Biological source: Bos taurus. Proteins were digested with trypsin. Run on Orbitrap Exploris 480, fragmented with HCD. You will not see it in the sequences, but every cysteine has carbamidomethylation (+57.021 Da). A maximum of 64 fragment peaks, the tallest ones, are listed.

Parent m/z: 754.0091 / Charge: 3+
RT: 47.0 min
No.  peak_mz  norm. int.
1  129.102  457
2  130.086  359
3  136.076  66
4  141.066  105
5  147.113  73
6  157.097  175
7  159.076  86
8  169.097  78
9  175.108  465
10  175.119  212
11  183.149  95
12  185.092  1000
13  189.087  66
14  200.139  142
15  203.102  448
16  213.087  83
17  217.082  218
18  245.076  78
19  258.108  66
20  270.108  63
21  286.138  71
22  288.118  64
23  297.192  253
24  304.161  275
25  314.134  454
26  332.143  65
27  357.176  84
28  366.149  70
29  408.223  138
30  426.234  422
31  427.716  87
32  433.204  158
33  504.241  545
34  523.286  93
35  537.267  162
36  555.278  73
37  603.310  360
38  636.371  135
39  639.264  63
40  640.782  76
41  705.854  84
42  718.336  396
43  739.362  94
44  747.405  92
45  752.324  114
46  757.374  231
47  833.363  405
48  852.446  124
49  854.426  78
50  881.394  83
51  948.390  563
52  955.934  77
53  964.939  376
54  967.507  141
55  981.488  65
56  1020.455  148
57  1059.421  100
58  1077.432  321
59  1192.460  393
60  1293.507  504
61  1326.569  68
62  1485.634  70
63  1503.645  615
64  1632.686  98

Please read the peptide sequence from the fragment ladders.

The neutral mass of the precursor (m/z 754.0091, 3+) is 2259.005 Da.

y series read C-terminus first; origin at water plus a proton (19.018):
y1 175.119: +156.101 = R
y2 304.161: +129.042 = E
y3 433.204: +129.043 = E
y4 504.241: +71.037 = A
y5 603.310: +99.069 = V
y6 718.336: +115.026 = D
y7 833.363: +115.027 = D
y8 948.390: +115.027 = D
y9 1077.432: +129.042 = E
y10 1192.460: +115.028 = D
y11 1293.507: +101.047 = T
y13 1503.645: +210.138 = possibly L/I + P
y14 1632.686: +129.041 = E
Subtract the last y ion from the whole peptide (MH+): 627.33 = unidentified residues

b ladder, read from the N-terminal end, beginning with a proton (1.007):
b2 203.102: +202.095 = possibly A + M, or T + T
b3 332.143: +129.041 = E
b 757.374: +425.231 = unidentified residues
b 854.426: +97.052 = P
b 967.507: +113.081 = L/I

b 332.143 plus y 1632.686 differs from the neutral mass plus two protons by 296.19 = unidentified residues

The steps fix <202.095>E<296.19>EPLTDEDDDVAEER, where a mass stands for residues that they leave open. L stands for leucine or isoleucine, which have the same mass.

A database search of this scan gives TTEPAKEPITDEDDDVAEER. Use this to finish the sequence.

202.095 Da is TT, whose residues add up to 202.095.
296.19 Da is PAK, whose residues add up to 296.185.
Whole peptide: calculated 2259.003 Da, measured 2259.005.

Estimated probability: 0.99
Fragment ions: 169.097 = internal PA, 175.108 = a2, 175.119 = y1, 185.092 = b2-H2O, 189.087 = internal TD-CO, 200.139 = internal AK, 203.102 = b2, 217.082 = internal TD, 245.076 = internal DE, 286.138 = internal DVA, 297.192 = internal PAK, 304.161 = y2, 314.134 = b3-H2O, 332.143 = b3, 426.234 = internal EPAK, 427.716 = b8 2+, 433.204 = y3, 504.241 = y4, 523.286 = internal PAKEP, 603.310 = y5, 636.371 = internal PAKEPI, 718.336 = y6, 739.362 = b7-H2O, 752.324 = y13 2+, 757.374 = b7, 833.363 = y7, 854.426 = b8, 948.390 = y8, 955.934 = y17-H2O 2+, 964.939 = y17 2+, 967.507 = b9, 1020.455 = y18-H2O 2+, 1059.421 = y9-H2O, 1077.432 = y9, 1192.460 = y10, 1293.507 = y11, 1485.634 = y13-H2O, 1503.645 = y13, 1632.686 = y14